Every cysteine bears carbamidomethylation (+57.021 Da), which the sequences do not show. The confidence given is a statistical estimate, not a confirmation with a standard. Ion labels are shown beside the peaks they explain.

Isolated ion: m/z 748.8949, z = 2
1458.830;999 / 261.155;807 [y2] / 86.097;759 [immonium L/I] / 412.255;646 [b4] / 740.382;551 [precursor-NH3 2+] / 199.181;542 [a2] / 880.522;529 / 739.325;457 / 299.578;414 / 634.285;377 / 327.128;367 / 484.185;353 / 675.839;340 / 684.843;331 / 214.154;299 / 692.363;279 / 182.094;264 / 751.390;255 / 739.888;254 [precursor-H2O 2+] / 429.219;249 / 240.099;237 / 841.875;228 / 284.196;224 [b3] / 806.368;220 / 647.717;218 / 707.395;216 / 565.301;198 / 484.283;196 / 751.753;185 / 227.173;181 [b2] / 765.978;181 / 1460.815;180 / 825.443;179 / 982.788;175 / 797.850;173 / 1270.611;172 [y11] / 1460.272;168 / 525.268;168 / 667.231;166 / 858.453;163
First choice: ILGQEVAFININK with a calcium ion in place of two protons (+37.947 Da); the site is not settled (very low, 35%)
Measured neutral mass: 1495.775 Da

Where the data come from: Proteins were proteolysed with trypsin. Peptide fragmentation: CID.